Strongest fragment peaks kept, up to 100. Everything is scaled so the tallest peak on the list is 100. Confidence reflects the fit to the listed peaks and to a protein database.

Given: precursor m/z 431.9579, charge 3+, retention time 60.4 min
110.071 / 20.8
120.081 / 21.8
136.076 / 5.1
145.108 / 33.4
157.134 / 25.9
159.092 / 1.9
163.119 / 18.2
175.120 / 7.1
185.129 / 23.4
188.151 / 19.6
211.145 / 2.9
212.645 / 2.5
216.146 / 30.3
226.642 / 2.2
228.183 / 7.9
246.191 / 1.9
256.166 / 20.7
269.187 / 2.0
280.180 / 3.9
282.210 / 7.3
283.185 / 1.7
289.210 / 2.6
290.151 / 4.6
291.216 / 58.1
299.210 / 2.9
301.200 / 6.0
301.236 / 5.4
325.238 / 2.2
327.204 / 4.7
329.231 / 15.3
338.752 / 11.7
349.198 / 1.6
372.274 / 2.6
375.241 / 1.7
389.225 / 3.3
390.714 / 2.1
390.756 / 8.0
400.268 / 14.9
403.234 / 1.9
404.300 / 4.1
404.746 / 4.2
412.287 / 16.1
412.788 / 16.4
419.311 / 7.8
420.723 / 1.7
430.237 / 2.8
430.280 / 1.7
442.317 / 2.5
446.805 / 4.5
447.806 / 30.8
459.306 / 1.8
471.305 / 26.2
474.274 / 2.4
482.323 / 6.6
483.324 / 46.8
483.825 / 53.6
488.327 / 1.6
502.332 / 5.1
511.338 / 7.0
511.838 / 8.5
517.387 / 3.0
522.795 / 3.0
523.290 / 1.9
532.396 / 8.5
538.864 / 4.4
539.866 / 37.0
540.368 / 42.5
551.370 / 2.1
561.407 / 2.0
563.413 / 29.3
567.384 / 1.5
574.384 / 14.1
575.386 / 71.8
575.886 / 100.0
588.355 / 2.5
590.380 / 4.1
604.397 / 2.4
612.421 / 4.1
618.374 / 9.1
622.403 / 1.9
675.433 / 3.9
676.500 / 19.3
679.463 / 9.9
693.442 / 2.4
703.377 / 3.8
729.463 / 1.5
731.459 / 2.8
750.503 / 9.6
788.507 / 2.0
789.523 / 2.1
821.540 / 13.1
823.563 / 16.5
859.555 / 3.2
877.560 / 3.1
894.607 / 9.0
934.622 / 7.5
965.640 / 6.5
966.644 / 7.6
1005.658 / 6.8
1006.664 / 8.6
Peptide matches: {"(+144.10)-ALAAFLK(+144.10)K(+144.10)": 0.99}
Chemical formula: C54[13C]9H108N13[15N]3O12; Bond coverage: 7 of 7; From protein: Small ribosomal subunit protein eS19 (RPS19, P39019); Protein positions: 17-24; Species: Homo sapiens; Neutral mass: 1292.852 Da; Residues whose order the peaks leave open: none
Marked peaks:
291.216	y1+
563.413	y2+
282.210	y2++
676.500	y3+
338.752	y3++
823.563	y4+
412.287	y4++
894.607	y5+
447.806	y5++
965.640	y6+
483.324	y6++
539.866	y7++
216.146	b1+
329.231	b2+
400.268	b3+
471.305	b4+
618.374	b5+
731.459	b6+
502.332	b7++
188.151	a1+
301.236	a2+
372.274	a3+
590.380	a5+
256.166	internal LAA
290.151	internal AAF
403.234	internal LAAF
604.397	internal AFLK(+144.10)
120.081	immonium F
145.108	cleaved tag
412.788	y4++ 13C
483.825	y6++ 13C
540.368	y7++ 13C
966.644	y6+ 13C

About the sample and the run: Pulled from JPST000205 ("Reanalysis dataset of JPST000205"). Species sampled: Homo sapiens. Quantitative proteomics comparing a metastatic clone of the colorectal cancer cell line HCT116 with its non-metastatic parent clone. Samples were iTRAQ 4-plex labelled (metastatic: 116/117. Sample details: strain: HCT116; material: cells; health: colorectal cancer; itraq mix: metastatic clone (116, 117) vs non-metastatic parent clone (114, 115). Enzymatic digestion was performed using trypsin. Data were collected on LTQ Orbitrap Velos.